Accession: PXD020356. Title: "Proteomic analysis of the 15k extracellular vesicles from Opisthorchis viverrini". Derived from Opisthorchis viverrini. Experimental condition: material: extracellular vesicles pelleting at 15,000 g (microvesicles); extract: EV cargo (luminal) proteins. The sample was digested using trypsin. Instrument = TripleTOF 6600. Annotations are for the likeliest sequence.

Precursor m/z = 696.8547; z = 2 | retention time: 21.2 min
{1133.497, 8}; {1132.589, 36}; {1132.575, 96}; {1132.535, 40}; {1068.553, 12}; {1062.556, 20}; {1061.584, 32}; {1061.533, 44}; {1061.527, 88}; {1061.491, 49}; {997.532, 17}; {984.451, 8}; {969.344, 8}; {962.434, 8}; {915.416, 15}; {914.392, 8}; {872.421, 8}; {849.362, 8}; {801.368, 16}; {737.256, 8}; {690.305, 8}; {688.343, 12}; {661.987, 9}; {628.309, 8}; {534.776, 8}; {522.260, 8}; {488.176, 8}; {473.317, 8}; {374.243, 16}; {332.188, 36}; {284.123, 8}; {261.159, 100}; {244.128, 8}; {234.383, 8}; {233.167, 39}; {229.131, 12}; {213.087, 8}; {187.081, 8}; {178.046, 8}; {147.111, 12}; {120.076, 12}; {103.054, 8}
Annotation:
y1+ +K 147.111
y3+ +IN 374.243
y4+ +V 473.317
y9+ 1061.527
b2+ +FI 261.159
b10+ 1132.575
y2-NH3+ 244.128
y9-CH4SO+ 997.532
y9-H2O++ 522.260
b7-H2O+ 801.368
a2+ 233.167
p-NH3++ 688.343
int. PD 213.087
int. APD 284.123
Best hit: FIAPDQM(ox)TVINK
ID confidence: strong, 90%
Modified residues: oxidation on M7
Formula: C62H101N15O19S
Monoisotopic mass: 1391.7119 Da
Precursor mass error: -12.2 ppm
Bond coverage: 6 of 11
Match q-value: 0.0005
Precursor neutral mass: 1391.695 Da
Stretches of unproven order: F1-I2, P4-T8